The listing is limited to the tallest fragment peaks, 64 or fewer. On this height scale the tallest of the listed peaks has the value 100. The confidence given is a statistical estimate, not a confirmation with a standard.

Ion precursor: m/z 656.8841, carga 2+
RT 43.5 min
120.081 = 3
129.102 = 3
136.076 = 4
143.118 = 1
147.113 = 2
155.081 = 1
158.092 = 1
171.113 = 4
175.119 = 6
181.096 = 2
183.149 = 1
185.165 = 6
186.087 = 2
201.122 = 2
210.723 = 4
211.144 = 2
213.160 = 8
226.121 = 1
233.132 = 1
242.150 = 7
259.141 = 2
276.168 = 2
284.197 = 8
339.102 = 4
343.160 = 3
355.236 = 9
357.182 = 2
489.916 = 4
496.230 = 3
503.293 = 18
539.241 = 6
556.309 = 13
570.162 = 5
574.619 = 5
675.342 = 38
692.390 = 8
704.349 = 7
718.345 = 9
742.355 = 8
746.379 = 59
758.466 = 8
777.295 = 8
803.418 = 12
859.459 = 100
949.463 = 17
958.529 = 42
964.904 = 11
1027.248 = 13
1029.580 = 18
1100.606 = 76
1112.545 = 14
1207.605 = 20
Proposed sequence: LVAAVLAGDVAGTR
Chance of being right: 0.99
Elemental formula: C57H101N17O18
Monoisotopic mass: 1311.7510 Da
Intensity explained: 64%
Cleavages seen: 9 of 13
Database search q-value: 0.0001
Annotation:
- y1, 175.12
- y2, 276.17
- y5, 503.29
- y7, 675.34
- y8, 746.38
- y9, 859.46
- y10, 958.53
- y12, 1100.61
- b2, 213.16
- b3, 284.20
- b4, 355.24
- y1-NH3, 158.09
- y2-NH3, 259.14
- a2, 185.17
- int VA-CO, 143.12
- int VA, 171.11
- int VAA, 242.15
- int AGDV, 343.16

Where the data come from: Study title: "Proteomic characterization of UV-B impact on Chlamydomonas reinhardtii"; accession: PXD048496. Organism of origin: Chlamydomonas reinhardtii. Recorded for this sample: material: cells, membrane-enriched pellet; treatment: control (UV-B blocked); time: 16 h; medium: High Salt Medium. Cleavage enzyme: trypsin. Run on Q Exactive HF.